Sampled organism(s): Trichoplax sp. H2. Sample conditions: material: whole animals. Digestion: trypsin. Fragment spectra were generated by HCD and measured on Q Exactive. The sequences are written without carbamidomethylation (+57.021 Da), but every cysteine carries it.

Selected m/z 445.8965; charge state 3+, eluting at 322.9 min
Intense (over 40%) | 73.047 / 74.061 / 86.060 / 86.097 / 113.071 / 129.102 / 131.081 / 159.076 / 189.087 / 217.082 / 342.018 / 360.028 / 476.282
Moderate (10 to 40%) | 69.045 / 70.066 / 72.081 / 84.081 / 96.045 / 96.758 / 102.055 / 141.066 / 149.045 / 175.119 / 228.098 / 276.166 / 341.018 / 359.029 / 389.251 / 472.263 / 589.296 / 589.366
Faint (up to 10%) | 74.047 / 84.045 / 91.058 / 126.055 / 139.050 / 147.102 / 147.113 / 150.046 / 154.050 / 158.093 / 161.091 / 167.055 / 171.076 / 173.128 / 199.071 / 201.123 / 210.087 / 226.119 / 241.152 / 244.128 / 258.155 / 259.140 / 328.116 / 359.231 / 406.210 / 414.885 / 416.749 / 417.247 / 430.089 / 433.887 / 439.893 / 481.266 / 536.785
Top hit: GTSEEDKLSLTR
How sure: 99%
Competing matches: none found
PTMs: none
Calculated mass: 1334.6678 Da
Precursor mass error: -0.1 ppm
Intensity explained: 47%
Source protein: AB hydrolase-1 domain-containing protein (TRIADDRAFT_64238, B3S705)
Location: 412-423
Assigned peaks: [(74.061, "Imm-T"), (84.045, "Imm-E-18"), (84.081, "Imm-K-17"), (86.097, "Imm-L/I"), (102.055, "Imm-E"), (131.081, "a2"), (141.066, "b2-18"), (158.093, "y1-17"), (159.076, "b2"), (175.119, "y1"), (228.098, "b3-18"), (258.155, "y2-18"), (259.140, "y2-17"), (276.166, "y2"), (359.231, "y6^2+"), (389.251, "y3"), (416.749, "y7^2+"), (439.893, "p-18^3+"), (472.263, "y8-18^2+"), (476.282, "y4"), (481.266, "y8^2+"), (536.785, "y9-18^2+"), (589.296, "y10^2+"), (589.366, "y5")]